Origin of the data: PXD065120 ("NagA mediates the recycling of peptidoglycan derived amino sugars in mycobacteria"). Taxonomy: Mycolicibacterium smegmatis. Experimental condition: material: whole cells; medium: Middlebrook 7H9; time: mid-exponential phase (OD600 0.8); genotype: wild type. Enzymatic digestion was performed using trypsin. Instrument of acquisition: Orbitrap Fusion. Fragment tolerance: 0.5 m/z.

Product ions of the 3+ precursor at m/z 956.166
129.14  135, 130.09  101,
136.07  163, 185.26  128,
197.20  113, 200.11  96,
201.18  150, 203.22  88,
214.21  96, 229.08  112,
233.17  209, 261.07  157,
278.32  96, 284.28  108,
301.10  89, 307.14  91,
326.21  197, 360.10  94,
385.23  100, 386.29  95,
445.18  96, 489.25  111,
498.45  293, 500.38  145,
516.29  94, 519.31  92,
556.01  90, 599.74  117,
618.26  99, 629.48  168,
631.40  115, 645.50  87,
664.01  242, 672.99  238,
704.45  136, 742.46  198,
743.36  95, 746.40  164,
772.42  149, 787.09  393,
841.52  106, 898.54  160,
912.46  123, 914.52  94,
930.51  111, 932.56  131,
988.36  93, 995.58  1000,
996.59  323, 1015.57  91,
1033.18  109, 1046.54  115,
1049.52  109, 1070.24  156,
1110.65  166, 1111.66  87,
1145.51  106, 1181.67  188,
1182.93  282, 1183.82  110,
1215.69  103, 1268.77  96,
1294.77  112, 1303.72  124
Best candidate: PYAESRPLTISELDLADPGPDELLVR [99%]
Chemical formula: C127H204N32O43; Theoretical neutral mass: 2865.4760 Da; Bonds covered: 14 of 25; From protein: Zinc-type alcohol dehydrogenase (E subunit) AdhE (adhE1, I7F4P5); Organism: Mycolicibacterium smegmatis; Measured neutral mass: 2865.476 Da; Stretches of unproven order: P1-Y2, A3-R6, P7-L8, I10-S11, L13-D14, P20-D21, L23-R26
Peaks accounted for:
129.14  135 "unknown", 130.09  101 "unknown",
136.07  163 "Y immonium", 185.26  128 "unknown",
197.20  113 "unknown", 200.11  96 "unknown",
201.18  150 "unknown", 203.22  88 "unknown",
214.21  96 "unknown", 229.08  112 "unknown",
233.17  209 "a2", 261.07  157 "b2",
278.32  96 "unknown", 284.28  108 "unknown",
301.10  89 "unknown", 307.14  91 "unknown",
326.21  197 "unknown", 360.10  94 "unknown",
385.23  100 "unknown", 386.29  95 "unknown",
445.18  96 "unknown", 489.25  111 "unknown",
498.45  293 "y9 2+", 500.38  145 "y4",
516.29  94 "unknown", 519.31  92 "unknown",
556.01  90 "y10 2+ or b10-H2O 2+", 599.74  117 "unknown",
618.26  99 "unknown", 629.48  168 "y5",
631.40  115 "unknown", 645.50  87 "unknown",
664.01  242 "unknown", 672.99  238 "b12 2+",
704.45  136 "b6", 742.46  198 "unknown",
743.36  95 "unknown", 746.40  164 "unknown",
772.42  149 "unknown", 787.09  393 "b14 2+",
841.52  106 "y7", 898.54  160 "y8",
912.46  123 "unknown", 914.52  94 "b8",
930.51  111 "unknown", 932.56  131 "unknown",
988.36  93 "unknown", 995.58  1000 "y9",
996.59  323 "y9 iso1", 1015.57  91 "b9",
1033.18  109 "unknown", 1046.54  115 "unknown",
1049.52  109 "unknown", 1070.24  156 "unknown",
1110.65  166 "y10", 1111.66  87 "unknown",
1145.51  106 "unknown", 1181.67  188 "y11",
1182.93  282 "unknown", 1183.82  110 "unknown",
1215.69  103 "b11", 1268.77  96 "unknown",
1294.77  112 "y12", 1303.72  124 "y24 2+"